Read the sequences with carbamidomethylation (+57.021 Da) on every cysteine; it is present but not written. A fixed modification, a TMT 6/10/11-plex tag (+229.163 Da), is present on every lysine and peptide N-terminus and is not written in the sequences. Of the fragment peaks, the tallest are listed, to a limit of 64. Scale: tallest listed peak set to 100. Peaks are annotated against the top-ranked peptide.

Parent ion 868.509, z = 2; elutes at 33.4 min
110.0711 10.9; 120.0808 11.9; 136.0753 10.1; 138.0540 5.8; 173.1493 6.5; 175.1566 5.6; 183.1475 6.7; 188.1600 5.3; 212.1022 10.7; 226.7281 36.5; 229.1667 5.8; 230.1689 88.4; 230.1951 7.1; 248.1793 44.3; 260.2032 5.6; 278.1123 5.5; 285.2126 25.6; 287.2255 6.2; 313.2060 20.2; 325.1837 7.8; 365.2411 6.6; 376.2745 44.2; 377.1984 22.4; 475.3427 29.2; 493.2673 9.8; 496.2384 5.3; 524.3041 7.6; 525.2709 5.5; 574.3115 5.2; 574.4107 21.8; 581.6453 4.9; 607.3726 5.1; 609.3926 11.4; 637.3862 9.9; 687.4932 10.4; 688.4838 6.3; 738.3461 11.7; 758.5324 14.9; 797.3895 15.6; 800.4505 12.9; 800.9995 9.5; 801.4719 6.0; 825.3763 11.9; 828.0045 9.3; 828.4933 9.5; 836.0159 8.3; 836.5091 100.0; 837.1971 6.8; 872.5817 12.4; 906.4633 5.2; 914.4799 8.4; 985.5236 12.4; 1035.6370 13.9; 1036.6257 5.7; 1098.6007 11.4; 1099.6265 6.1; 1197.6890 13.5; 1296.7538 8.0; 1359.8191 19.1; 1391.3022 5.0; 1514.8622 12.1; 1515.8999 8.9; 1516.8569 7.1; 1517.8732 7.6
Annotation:
* 136.0753 = immonium Y
* 230.1689 = tag ion
* 325.1837 = int. PNI
* 376.2745 = y1
* 475.3427 = y2
* 524.3041 = b3-CH4SO
* 574.4107 = y3
* 637.3862 = b4-CH4SO
* 687.4932 = y4
* 758.5324 = y5
* 800.4505 = b5-CH4SO
* 836.5091 = precursor-CH4SO^2
* 872.5817 = y6
* 914.4799 = b6-CH4SO
* 985.5236 = b7-CH4SO
* 1035.6370 = y7
* 1036.6257 = y7+i
* 1098.6007 = b8-CH4SO
* 1197.6890 = b9-CH4SO
* 1296.7538 = b10-CH4SO
* 1359.8191 = y10
ID: M(ox)PNIYNALVVK
ID confidence: high, 99%
Calculated monoisotopic mass: 1735.0108 Da; Share of listed intensity explained: 51%; Protein's organism: Arabidopsis thaliana; Observed mass: 1735.003 Da; Order not shown by the fragments: P2-I4

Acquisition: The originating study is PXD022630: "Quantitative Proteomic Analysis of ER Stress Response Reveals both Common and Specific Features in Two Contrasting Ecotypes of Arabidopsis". Sample source (organism): Arabidopsis thaliana. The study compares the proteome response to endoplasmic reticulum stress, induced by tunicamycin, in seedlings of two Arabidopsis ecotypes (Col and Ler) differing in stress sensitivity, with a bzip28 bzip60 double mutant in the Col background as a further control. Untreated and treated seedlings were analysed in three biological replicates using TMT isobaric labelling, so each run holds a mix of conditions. The sample: material: whole seedlings. Digestion was done with trypsin. MS/MS on Q Exactive, fragmentation by HCD.